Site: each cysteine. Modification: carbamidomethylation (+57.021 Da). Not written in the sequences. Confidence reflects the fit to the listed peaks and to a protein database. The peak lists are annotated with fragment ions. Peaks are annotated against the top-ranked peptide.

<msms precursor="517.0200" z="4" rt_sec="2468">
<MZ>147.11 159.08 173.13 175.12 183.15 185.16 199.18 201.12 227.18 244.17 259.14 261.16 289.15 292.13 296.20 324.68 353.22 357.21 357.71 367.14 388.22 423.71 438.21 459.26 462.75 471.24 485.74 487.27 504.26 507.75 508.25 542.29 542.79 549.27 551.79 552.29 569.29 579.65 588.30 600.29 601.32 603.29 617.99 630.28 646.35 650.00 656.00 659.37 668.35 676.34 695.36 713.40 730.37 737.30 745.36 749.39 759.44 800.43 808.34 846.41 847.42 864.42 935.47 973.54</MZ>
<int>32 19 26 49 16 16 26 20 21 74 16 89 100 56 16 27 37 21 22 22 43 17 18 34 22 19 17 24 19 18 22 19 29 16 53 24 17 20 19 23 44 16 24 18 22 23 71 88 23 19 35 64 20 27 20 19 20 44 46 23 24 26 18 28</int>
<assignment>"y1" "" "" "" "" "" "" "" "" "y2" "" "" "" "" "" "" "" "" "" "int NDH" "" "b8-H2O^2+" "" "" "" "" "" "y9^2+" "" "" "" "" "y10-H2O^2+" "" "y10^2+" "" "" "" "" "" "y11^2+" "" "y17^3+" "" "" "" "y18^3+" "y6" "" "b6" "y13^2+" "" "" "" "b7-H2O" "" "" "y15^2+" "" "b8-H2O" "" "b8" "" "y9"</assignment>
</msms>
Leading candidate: VNDHPISTVESNLSAKEPK (confidence 0.99)
Formula: C88H145N25O32; Calculated mass: 2064.0487 Da; Mass error: +1.0 ppm; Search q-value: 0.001; Precursor neutral mass: 2064.051 Da; Order not shown by the fragments: D3-H4, P5-I6, S7-T8, S11-L13, S14-E17

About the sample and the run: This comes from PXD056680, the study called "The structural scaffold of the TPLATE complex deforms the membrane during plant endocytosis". Organism of origin: Arabidopsis thaliana. The protease here was trypsin.